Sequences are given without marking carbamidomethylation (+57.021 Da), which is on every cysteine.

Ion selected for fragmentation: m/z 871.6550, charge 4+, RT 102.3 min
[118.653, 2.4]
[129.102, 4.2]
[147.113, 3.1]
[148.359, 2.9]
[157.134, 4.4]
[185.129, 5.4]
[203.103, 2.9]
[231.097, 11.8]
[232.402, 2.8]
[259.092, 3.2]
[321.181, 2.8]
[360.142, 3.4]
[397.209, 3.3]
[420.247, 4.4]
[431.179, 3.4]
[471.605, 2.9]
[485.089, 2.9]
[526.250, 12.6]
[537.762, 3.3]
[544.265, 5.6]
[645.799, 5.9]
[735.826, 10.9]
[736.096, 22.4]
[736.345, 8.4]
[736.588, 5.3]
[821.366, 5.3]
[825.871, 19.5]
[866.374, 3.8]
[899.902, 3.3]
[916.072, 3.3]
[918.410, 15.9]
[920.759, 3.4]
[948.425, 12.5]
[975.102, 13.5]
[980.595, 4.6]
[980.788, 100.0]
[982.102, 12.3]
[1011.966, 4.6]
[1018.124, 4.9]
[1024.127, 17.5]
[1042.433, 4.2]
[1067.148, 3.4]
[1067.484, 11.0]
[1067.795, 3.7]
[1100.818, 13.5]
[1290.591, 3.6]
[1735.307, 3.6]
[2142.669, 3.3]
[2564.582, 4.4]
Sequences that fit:
* LATEEPPPRSPPESESEPYTFSHPNN[+0.9840]GDVSSK: moderate
* LATEEPPPRSPPESESEPYTFSHPN[+0.9840]NGDVSSK: very low
The doubt is over which residue is modified.
Protein: CUB domain-containing protein 1 (CDCP1, Q9H5V8)
Protein's organism: Homo sapiens
Neutral mass: 3482.591 Da
Marked peaks under the best match:
[118.653, 2.4] = ?
[129.102, 4.2] = y1-H2O
[147.113, 3.1] = y1
[148.359, 2.9] = ?
[157.134, 4.4] = a2
[185.129, 5.4] = b2
[203.103, 2.9] = TE-CO internal
[231.097, 11.8] = TE internal
[232.402, 2.8] = ?
[259.092, 3.2] = EE internal
[321.181, 2.8] = y3
[360.142, 3.4] = TEE internal
[397.209, 3.3] = b4-H2O
[420.247, 4.4] = y4
[431.179, 3.4] = ATEE internal
[471.605, 2.9] = ?
[485.089, 2.9] = ?
[526.250, 12.6] = b5-H2O
[537.762, 3.3] = ?
[544.265, 5.6] = b5
[645.799, 5.9] = ?
[735.826, 10.9] = ?
[736.096, 22.4] = ?
[736.345, 8.4] = b14-NH3^2
[736.588, 5.3] = ?
[821.366, 5.3] = y8
[825.871, 19.5] = y15^2
[866.374, 3.8] = ?
[899.902, 3.3] = ?
[916.072, 3.3] = y25^3
[918.410, 15.9] = y9
[920.759, 3.4] = ?
[948.425, 12.5] = y26^3
[975.102, 13.5] = ?
[980.595, 4.6] = ?
[980.788, 100.0] = y27^3
[982.102, 12.3] = ?
[1011.966, 4.6] = ?
[1018.124, 4.9] = ?
[1024.127, 17.5] = ?
[1042.433, 4.2] = ?
[1067.148, 3.4] = ?
[1067.484, 11.0] = ?
[1067.795, 3.7] = ?
[1100.818, 13.5] = ?
[1290.591, 3.6] = ?
[1735.307, 3.6] = ?
[2142.669, 3.3] = ?
[2564.582, 4.4] = ?

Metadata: Taxon: Homo sapiens. Sample conditions: material: colorectal tissue, microdissected cells (FFPE); clinical group: adenoma. Digestion protease: trypsin. The fragments were produced by HCD.